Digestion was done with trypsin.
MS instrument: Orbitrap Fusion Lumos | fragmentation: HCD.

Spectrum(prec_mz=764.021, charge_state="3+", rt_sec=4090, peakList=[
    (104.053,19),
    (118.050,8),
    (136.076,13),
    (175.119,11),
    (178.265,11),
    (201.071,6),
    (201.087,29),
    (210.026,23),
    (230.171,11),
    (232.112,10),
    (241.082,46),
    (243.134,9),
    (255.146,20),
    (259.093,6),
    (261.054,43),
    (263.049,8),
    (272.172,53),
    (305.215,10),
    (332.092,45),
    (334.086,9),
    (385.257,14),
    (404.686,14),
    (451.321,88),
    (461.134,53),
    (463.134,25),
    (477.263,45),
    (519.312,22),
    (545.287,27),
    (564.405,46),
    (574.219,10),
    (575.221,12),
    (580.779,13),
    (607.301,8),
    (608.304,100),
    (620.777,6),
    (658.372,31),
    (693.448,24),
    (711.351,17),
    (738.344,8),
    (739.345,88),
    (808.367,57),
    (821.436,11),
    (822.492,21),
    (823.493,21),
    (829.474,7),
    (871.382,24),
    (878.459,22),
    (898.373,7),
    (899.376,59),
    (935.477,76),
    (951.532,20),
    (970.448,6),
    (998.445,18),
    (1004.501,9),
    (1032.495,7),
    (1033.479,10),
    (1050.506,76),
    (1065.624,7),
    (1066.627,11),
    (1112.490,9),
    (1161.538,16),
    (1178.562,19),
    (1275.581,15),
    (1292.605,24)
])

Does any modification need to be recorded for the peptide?
Yep: a TMTpro tag on the N-terminus, carbamidomethylation on C5, deamidation on N9 and carbamidomethylation on C14.

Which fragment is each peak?
104.05 Imm-M, 136.08 Imm-Y, 175.12 y1, 255.15 y2-NH3, 272.17 y2, 305.22 intact tag, 385.26 y3, 477.26 b2, 545.29 y4, 608.30 b3, 658.37 y5, 711.35 a4, 739.35 b4, 821.44 y6, 871.38 a5, 878.46 y7, 899.38 b5, 935.48 y8, 970.45 a6, 998.45 b6, 1033.48 y9-NH3, 1050.51 y9, 1112.49 b7, 1161.54 y10-NH3, 1178.56 y10, 1275.58 y11-NH3, 1292.61 y11

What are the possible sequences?
[+304.2071]-GDMMC[+57.0215]VNQN[+0.9840]GGYLC[+57.0215]IPR
P(correct): 99%

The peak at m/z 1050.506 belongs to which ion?
The identity of the m/z 1050.506 peak is y9: the last 9 residues (NGGYLCIPR), charge 1+.

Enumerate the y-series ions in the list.
y1, y2, y3, y4, y5, y6, y7, y8, y9, y10 and y11.

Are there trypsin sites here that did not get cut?
The peptide contains none.